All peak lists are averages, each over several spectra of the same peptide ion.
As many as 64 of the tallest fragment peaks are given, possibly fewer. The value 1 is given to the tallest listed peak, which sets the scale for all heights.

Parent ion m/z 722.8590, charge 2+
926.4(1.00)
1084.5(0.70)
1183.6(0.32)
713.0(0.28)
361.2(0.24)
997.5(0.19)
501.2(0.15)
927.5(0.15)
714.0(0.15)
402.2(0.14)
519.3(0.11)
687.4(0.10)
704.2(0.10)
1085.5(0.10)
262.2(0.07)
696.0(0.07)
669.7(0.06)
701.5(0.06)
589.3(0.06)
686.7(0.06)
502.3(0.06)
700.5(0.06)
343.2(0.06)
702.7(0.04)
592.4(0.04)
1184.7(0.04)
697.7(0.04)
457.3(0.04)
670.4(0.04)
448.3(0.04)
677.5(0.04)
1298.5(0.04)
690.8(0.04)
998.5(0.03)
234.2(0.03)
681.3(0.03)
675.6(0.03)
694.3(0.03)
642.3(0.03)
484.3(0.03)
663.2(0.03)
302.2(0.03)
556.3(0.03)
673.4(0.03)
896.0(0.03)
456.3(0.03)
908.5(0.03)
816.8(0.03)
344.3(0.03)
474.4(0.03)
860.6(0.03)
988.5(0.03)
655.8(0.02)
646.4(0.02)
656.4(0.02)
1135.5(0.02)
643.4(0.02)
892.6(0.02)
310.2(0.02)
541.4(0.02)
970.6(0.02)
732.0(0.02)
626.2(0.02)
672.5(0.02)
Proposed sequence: NFVSAPEGSVFYK, high, 99%
Share of listed intensity explained: 65% | Species: Schizosaccharomyces pombe
Fragment annotation: y2 at 310.2; y3 at 457.3; y4 at 556.3; y5 at 643.4; y6 at 700.5; y8 at 926.4; y9 at 997.5; y10 at 1084.5; y11 at 1183.6; y11²⁺ at 592.4; b2 at 262.2; b3 at 361.2; b4 at 448.3; b5 at 519.3; b10 at 988.5; b11 at 1135.5; b12 at 1298.5; y8-H2O at 908.5; b3-H2O at 343.2; b5-H2O at 501.2; a2 at 234.2; y8 isotope at 927.5; y9 isotope at 998.5; y10 isotope at 1085.5; y11 isotope at 1184.7

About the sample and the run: The sample was obtained from Schizosaccharomyces pombe. Tandem mass spectra were obtained by CID. Fragments were measured at unit resolution, so match them within 0.5 m/z.